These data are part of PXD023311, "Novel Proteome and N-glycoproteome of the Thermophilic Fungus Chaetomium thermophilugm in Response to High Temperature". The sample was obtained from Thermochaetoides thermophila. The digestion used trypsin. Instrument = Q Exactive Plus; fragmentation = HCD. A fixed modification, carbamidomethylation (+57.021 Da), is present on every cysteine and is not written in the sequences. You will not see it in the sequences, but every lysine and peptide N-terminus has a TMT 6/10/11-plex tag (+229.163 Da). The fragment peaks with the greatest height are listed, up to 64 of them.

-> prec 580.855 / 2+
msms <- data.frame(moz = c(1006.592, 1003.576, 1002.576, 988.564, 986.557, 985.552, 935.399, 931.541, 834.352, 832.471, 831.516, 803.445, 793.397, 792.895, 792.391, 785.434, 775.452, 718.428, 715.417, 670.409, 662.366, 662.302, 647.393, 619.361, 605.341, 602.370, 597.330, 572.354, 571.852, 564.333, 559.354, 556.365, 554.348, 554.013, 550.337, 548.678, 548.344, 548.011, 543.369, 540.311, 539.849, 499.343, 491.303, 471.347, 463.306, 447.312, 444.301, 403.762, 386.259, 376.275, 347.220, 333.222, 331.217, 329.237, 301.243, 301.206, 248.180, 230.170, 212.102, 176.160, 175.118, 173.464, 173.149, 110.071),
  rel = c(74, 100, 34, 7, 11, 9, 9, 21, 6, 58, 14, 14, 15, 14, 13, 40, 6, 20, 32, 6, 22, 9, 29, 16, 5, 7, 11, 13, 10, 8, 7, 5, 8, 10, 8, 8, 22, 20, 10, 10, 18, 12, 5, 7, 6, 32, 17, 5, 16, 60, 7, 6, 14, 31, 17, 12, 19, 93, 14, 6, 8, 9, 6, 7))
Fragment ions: y1+ = 376.275, y2+ = 491.303, y3+ = 605.341, y4+ = 662.366, y5+ = 775.452, y6+ = 832.471, b1+ = 329.237, b2+ = 386.259, b3+ = 499.343, b4+ = 556.365, b5+ = 670.409, b6+ = 785.434, a1+ = 301.243, a3+ = 471.347, precursor-H2O++ = 571.852, cleaved tag = 230.170, precursor-H2O++ isotope = 572.354
Interpretation: VGLGNDK
Match probability: 99%
Runners-up: none close
Elemental formula: C45[13C]8H91N11[15N]2O15 | Calculated monoisotopic mass: 1159.6967 Da | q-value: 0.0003 | Protein: RNA splicing factor (Pad-1)-like protein (CTHT_0006960, G0RYJ9) | Residues: 399-405 | Species: Chaetomium thermophilum | Neutral mass: 1159.695 Da